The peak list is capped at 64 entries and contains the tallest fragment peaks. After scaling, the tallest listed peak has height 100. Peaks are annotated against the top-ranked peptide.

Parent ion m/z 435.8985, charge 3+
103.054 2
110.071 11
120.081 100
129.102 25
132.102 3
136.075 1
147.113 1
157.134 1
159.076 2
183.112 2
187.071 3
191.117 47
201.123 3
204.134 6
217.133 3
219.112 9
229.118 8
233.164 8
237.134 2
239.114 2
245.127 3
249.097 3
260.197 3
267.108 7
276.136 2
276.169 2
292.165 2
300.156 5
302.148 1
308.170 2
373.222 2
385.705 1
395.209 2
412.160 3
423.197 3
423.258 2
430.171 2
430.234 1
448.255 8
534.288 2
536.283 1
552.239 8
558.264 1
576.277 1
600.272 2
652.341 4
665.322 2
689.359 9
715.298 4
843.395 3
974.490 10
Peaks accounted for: 110.071 imm(H) | 120.081 imm(F) | 132.102 y1 | 136.075 imm(Y) | 159.076 internal DA-CO | 187.071 internal DA | 191.117 a2 | 201.123 internal ID-CO | 219.112 b2 | 229.118 internal ID | 237.134 internal VH | 239.114 internal HE-CO | 249.097 internal HE-H2O | 260.197 y2 | 267.108 internal HE | 292.165 internal YK | 300.156 internal IDA | 308.170 internal AVH | 412.160 internal HEY-H2O | 423.197 internal DAVH | 423.258 y3 | 430.171 internal HEY | 430.234 y7²⁺ | 534.288 y4-H2O | 558.264 internal HEYK | 689.359 y5 | 974.490 y8
Possible peptides:
#1 AFIDAVHEYKL - very strong
PTMs: none | Molecular formula: C62H92N14O17 | Matched intensity: 73% | Bond coverage: 7 of 10 | Measured neutral mass: 1304.674 Da

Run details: Peptides were produced with trypsin as the protease. The mass spectrometer was Q Exactive. Note that fragments of known charge are reported as if singly charged.